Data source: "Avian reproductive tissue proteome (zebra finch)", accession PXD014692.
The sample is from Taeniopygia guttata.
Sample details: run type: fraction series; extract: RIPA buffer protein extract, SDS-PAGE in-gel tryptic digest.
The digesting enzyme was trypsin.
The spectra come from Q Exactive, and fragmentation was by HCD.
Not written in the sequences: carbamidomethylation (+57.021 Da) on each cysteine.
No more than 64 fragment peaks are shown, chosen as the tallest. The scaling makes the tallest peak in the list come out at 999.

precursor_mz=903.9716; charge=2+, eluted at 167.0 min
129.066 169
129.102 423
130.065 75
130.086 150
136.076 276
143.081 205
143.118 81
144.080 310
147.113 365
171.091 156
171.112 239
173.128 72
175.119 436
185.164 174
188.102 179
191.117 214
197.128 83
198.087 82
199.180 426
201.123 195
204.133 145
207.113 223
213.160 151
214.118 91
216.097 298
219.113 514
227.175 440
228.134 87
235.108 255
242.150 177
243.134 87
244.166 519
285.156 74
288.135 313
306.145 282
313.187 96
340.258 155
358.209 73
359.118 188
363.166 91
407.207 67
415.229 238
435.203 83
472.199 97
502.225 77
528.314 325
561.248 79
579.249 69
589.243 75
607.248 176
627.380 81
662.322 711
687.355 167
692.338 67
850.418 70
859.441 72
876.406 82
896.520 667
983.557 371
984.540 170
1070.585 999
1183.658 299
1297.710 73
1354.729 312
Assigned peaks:
  147.113 y1
  244.166 y2
  358.209 y3
  415.229 y4
  528.314 y5
  627.380 y6
  896.520 y9
  983.557 y10
  1070.585 y11
  1183.658 y12
  1297.710 y13
  1354.729 y14
  219.113 b2
  306.145 b3
  129.102 y1-H2O
  130.086 y1-NH3
  288.135 b3-H2O
  435.203 b4-H2O
  607.248 b6-NH3
  191.117 a2
  143.118 int(AV-CO)
  171.112 int(AV)
  173.128 int(LS-CO)
  185.164 int(VL-CO)
  201.123 int(LS)
  207.113 int(SF-CO)
  213.160 int(VL)
  228.134 int(NL)
  235.108 int(SF)
  285.156 int(GNL)
  363.166 int(ASFG)
Peptide: FASFGNLSSPTAVLGNPK
ID confidence: confident
Calculated mass: 1805.9312 Da
Precursor error: -1.4 ppm
Backbone bonds with an ion: 14 of 17
Precursor neutral mass: 1805.929 Da
Termini: one end was not made by the enzyme
Order taken from the database: F1-A2, P10-A12